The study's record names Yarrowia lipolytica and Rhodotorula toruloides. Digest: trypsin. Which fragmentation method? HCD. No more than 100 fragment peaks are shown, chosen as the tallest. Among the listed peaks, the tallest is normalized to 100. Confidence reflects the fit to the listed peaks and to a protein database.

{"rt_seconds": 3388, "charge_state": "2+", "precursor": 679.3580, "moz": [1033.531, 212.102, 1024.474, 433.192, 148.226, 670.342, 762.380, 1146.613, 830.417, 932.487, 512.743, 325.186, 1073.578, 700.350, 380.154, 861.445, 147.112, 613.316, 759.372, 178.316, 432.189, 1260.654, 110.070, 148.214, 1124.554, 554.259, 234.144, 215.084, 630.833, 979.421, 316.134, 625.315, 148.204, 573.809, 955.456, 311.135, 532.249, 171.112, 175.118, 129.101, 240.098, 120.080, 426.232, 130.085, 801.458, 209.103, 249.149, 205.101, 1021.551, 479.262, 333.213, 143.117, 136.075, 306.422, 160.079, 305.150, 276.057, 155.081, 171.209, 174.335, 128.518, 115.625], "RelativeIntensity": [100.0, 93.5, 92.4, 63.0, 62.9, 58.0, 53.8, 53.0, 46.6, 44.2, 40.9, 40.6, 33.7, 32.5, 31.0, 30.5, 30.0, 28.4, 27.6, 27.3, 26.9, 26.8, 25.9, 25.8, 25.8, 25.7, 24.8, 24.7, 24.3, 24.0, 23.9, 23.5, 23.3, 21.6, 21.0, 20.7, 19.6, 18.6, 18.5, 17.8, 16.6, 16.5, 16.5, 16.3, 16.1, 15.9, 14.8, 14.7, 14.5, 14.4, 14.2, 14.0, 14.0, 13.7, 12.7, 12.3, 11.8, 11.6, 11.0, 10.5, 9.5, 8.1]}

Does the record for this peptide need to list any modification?
The answer is no.

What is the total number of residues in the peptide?
12 residues long.

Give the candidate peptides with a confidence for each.
* PNLTAVHYEVSK 99%

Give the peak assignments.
[(110.070, "immonium H"), (129.101, "y1-H2O"), (130.085, "y1-NH3"), (136.075, "immonium Y"), (143.117, "int. AV-CO"), (147.112, "y1"), (171.112, "int. AV"), (212.102, "b2"), (234.144, "y2"), (325.186, "b3"), (333.213, "y3"), (426.232, "b4"), (479.262, "b5-H2O"), (573.809, "y10++"), (625.315, "y5"), (630.833, "y11++"), (670.342, "parent-H2O++"), (762.380, "y6"), (861.445, "y7"), (932.487, "y8"), (1033.531, "y9"), (1124.554, "b10"), (1146.613, "y10"), (1260.654, "y11")]

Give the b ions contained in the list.
b2, b3, b4 and b10.

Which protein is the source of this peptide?
Fatty acid synthase subunit alpha (FAS1, A0A2Z6EZ44, Rhodotorula toruloides), residues 848 to 859; number of other genes with the same peptide: 2.

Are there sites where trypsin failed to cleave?
There are none.